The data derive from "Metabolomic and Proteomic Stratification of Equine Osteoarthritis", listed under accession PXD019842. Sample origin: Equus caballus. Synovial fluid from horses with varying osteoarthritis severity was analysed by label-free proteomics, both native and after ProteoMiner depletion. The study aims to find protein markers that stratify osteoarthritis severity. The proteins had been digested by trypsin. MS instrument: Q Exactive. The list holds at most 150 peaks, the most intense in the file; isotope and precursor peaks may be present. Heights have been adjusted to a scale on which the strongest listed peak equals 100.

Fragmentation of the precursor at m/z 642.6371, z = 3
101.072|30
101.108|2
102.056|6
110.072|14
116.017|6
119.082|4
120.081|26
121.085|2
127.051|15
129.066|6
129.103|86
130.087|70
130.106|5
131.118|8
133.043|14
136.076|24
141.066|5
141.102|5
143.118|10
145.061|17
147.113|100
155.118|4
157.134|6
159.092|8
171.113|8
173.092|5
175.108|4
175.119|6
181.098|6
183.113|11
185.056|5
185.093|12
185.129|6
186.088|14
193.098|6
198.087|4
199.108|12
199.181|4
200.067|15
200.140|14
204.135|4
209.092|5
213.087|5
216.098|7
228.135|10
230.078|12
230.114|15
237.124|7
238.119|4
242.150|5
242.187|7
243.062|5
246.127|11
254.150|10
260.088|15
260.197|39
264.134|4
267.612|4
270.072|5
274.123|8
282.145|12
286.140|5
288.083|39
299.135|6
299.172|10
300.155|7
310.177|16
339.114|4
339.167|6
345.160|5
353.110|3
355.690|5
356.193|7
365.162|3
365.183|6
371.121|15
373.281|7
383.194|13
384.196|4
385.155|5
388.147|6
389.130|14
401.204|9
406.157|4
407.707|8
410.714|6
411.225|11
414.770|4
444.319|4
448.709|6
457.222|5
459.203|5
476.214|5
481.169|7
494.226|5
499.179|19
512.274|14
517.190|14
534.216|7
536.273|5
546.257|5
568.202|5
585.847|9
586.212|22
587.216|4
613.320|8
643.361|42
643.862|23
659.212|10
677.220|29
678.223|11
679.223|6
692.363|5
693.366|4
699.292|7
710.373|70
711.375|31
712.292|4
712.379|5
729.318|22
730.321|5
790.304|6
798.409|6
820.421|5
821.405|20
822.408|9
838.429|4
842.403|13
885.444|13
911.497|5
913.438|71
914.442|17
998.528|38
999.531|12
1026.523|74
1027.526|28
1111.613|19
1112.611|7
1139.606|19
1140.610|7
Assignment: (cam)-DDTQC(cam)LANLQPTTTYK, medium, 70%
What each peak is: 101.072 immonium Q, 101.108 immonium K, 129.103 y1-H2O, 130.087 y1-NH3, 130.106 y1-H2O 13C, 133.043 immonium C(cam), 136.076 immonium Y, 145.061 a1, 147.113 y1, 260.088 a2, 270.072 b2-H2O, 282.145 int(PTT-H2O), 288.083 b2, 299.172 int(LAN), 300.155 int(PTT), 310.177 y2, 345.160 int(C(cam)LA), 355.690 y6 2+, 356.193 int(NLQ), 371.121 b3-H2O, 389.130 b3, 401.204 int(PTTT), 410.714 y7-H2O 2+, 411.225 y3, 459.203 int(C(cam)LAN), 499.179 b4-H2O, 512.274 y4, 517.190 b4, 613.320 y5, 659.212 b5-H2O, 677.220 b5, 678.223 b5 13C, 679.223 b5 13C2, 692.363 y6-H2O, 693.366 y6-H2O 13C, 710.373 y6, 711.375 y6 13C, 712.379 y6 13C2, 790.304 b6, 820.421 y7-H2O, 821.405 y7-NH3, 822.408 y7-NH3 13C, 838.429 y7